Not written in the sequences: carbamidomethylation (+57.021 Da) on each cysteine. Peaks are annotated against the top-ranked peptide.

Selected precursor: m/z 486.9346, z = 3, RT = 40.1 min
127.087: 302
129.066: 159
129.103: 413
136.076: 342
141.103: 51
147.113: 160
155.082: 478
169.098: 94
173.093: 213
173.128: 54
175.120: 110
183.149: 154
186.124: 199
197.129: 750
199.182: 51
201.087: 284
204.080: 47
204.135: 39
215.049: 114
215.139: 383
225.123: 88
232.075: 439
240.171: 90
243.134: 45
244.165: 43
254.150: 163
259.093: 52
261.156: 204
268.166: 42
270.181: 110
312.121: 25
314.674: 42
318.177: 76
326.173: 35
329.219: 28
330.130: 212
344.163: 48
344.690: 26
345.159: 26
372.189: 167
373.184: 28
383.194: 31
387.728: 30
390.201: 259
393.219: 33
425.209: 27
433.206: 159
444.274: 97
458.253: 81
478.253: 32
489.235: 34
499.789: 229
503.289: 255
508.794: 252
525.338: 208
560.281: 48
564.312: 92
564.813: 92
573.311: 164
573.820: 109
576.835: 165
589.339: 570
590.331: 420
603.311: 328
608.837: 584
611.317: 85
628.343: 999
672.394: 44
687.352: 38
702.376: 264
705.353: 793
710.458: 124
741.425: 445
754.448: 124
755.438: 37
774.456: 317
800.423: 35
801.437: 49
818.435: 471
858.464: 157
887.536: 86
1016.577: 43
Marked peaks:
m/z 147.11: y1 +K
m/z 393.22: y3 +M(ox)V
m/z 589.34: y5 +PV
m/z 774.46: y7 +GK
m/z 387.73: y7^2+
m/z 887.54: y8 +I
m/z 444.27: y8^2+
m/z 1016.58: y9 +E
m/z 508.79: y9^2+
m/z 573.31: y10^2+ +E
m/z 608.84: y11^2+ +A
m/z 243.13: b2 +EI
m/z 129.10: y1-18
m/z 329.22: y3-64
m/z 525.34: y5-64
m/z 710.46: y7-64
m/z 499.79: y9-18^2+
m/z 564.31: y10-18^2+
m/z 564.81: y10-17^2+
m/z 576.84: y11-64^2+
m/z 225.12: b2-18
m/z 425.21: b4-18
m/z 215.14: a2
m/z 312.12: internal AEE-18
m/z 330.13: internal AEE
m/z 344.16: internal PVM(ox)
Rank 1: EIAEEIGKPVM(ox)VK
Estimated probability: 99%
Competing matches: nothing close
Calculated mass: 1457.7800 Da; Precursor mass error: +1.4 ppm; Backbone bonds with an ion: 8 of 12; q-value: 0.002; Observed mass: 1457.782 Da; Order taken from the database: E1-I2, G7-K8, P9-V10, M11-V12

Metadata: Proteins were proteolysed with trypsin. Spectra from Q Exactive, fragmentation method HCD.